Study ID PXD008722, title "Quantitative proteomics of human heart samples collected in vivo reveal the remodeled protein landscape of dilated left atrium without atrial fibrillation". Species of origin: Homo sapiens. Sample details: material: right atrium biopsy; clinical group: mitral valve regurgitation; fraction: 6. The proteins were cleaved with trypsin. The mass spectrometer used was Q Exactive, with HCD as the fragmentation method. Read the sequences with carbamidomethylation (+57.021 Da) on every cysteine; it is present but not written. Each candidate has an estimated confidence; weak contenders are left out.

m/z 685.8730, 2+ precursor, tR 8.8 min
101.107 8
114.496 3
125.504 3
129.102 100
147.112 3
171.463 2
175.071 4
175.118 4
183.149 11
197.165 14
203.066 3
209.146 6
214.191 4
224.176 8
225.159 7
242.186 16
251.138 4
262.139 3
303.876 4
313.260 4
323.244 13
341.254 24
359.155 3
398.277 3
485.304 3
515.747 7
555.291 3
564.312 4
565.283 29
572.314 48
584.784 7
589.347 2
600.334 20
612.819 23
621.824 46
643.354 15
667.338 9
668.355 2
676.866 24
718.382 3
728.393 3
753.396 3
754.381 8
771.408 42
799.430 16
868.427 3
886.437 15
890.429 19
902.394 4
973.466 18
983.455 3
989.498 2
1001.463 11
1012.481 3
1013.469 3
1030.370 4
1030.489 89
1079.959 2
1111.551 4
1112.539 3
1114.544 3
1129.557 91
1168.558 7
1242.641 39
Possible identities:
1. KLVGSDQAPGRDK, 99%
Mods: none | Elemental formula: C57H99N19O20 | Mass error: +0.1 ppm | Bond coverage: 10 of 12 | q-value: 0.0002 | From protein: Rab-like protein 6 (RABL6, Q3YEC7) | Location: 7-19 | Protein's organism: Homo sapiens | Order taken from the database: P9-R11
Peak assignments: 101.11 [a1] | 129.10 [y1-H2O] | 147.11 [y1] | 175.07 [int. SD-CO] | 203.07 [int. SD] | 214.19 [a2] | 224.18 [b2-H2O] | 225.16 [b2-NH3] | 242.19 [b2] | 262.14 [y2] | 313.26 [a3] | 323.24 [b3-H2O] | 341.25 [b3] | 359.16 [int. VGSD] | 398.28 [b4] | 485.30 [b5] | 515.75 [y10++] | 555.29 [y5-NH3] | 565.28 [y11++] | 572.31 [y5] | 600.33 [b6] | 612.82 [b12++] | 621.82 [y12++] | 643.35 [y6] | 676.87 [prec-H2O++] | 728.39 [b7] | 753.40 [y7-H2O] | 754.38 [y7-NH3] | 771.41 [y7] | 799.43 [b8] | 868.43 [y8-H2O] | 886.44 [y8] | 973.47 [y9] | 1012.48 [y10-H2O] | 1013.47 [y10-NH3] | 1030.49 [y10] | 1111.55 [y11-H2O] | 1112.54 [y11-NH3] | 1129.56 [y11] | 1242.64 [y12]